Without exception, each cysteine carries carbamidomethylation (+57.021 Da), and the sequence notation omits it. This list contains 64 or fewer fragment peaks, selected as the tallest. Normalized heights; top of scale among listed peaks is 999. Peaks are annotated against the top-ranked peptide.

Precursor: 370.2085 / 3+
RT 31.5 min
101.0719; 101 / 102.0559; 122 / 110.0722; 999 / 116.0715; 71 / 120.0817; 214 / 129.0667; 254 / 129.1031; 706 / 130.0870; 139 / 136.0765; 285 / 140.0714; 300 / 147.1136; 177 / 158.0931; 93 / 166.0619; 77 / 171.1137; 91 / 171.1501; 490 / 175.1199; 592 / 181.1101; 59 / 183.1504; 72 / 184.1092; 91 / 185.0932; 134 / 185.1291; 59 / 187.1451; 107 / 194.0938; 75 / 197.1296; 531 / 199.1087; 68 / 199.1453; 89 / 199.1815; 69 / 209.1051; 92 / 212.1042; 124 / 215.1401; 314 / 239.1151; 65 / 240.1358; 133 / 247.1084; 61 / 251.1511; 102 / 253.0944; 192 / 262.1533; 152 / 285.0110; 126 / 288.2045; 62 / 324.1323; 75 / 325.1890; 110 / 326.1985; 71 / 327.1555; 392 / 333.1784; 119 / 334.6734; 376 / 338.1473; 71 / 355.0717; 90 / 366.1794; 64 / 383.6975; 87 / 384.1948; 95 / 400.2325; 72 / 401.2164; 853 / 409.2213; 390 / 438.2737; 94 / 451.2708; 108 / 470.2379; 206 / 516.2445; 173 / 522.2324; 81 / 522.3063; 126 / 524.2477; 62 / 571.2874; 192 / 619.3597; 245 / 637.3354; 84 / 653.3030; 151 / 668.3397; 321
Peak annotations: 102.0559 a1; 110.0722 immonium H; 129.1031 y1-H2O; 130.0870 y1-NH3; 147.1136 y1; 215.1401 a2; 324.1323 HAD internal; 333.1784 y3; 334.6734 y6^2; 470.2379 y4; 522.2324 PTHAD internal; 571.2874 y5; 668.3397 y6
Top candidate: EIVVPTHADK
Estimated confidence: firm
Runners-up: none found
PTMs: none | Elemental formula: C49H81N13O16 | Calculated monoisotopic mass: 1107.5924 Da | Precursor error: +10.1 ppm | Bonds covered: 5 of 9 | Protein match: NADH-ubiquinone oxidoreductase chain 1 (NAD1, Q9B8D6) | Residues: 59-68 | Organism: Candida albicans | Neutral mass: 1107.604 Da | Residues whose order the peaks leave open: E1-V4, A8-D9

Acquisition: This sample is of Candida albicans origin. Sample details: material: isolated mitochondria; extract: FASP trypsin digest. The enzyme used for digestion was trypsin. These are HCD spectra acquired on LTQ Orbitrap Elite.